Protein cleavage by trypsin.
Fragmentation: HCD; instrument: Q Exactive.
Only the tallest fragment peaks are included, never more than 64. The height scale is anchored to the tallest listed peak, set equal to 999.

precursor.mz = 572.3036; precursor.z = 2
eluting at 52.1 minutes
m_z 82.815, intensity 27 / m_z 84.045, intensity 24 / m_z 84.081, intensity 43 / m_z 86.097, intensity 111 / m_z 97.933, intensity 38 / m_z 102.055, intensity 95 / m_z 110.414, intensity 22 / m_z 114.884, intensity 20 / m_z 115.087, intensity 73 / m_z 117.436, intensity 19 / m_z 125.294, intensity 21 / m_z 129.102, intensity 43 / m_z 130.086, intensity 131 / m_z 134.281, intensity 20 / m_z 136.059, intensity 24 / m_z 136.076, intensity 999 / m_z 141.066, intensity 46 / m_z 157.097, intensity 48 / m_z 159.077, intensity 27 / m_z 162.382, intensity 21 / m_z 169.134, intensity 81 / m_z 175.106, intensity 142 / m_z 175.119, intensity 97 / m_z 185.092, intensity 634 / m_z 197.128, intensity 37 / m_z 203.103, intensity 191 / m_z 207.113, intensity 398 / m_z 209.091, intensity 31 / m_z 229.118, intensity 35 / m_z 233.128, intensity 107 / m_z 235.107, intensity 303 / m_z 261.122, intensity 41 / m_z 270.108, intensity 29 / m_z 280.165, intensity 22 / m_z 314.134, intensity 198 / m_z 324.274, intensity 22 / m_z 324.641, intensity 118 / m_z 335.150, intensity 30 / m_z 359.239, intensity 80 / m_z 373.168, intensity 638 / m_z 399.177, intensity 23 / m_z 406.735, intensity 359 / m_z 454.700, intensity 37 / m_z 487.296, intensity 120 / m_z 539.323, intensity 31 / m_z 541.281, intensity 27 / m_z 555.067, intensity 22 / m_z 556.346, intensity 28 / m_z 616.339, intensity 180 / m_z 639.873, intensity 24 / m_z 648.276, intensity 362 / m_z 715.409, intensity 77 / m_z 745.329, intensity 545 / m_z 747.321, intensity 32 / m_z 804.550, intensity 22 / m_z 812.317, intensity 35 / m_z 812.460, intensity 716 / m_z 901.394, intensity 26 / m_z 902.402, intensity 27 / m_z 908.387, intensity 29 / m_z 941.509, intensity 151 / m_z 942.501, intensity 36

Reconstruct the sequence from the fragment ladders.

For precursor m/z 572.3036 and charge 2+: neutral mass 1142.593 Da.

The y-ion series, read from the C-terminus, with a start of 19.018 (water plus a proton):
y1 175.119: +156.101 = R
y3 359.239: +184.120 = a gap, perhaps A + L/I
y4 487.296: +128.057 = Q
y5 616.339: +129.043 = E
y6 715.409: +99.070 = V
y7 812.460: +97.051 = P
y8 941.509: +129.049 = E
MH+ minus the last y ion: 202.09 = a gap, perhaps A + M, or T + T

These steps get as far as {202.09}EPVEQ{184.120}R, leaving the gaps open.

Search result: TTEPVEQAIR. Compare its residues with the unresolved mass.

The gap of 202.09 is TT, calculated 202.095.
The gap of 184.120 is AI, calculated 184.121.
Peptide mass: 1142.593 Da (calculated).

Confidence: almost certain
Fragment annotation: 812.460: y7+; 185.092: b2-H2O+; 406.735: y7++; 314.134: b3-H2O+; 203.103: b2+; 616.339: y5+; 941.509: y8+; 175.106: a2+; 487.296: y4+; 86.097: immonium L/I; 175.119: y1+; 102.055: immonium E; 359.239: y3+; 715.409: y6+; 84.045: immonium E-H2O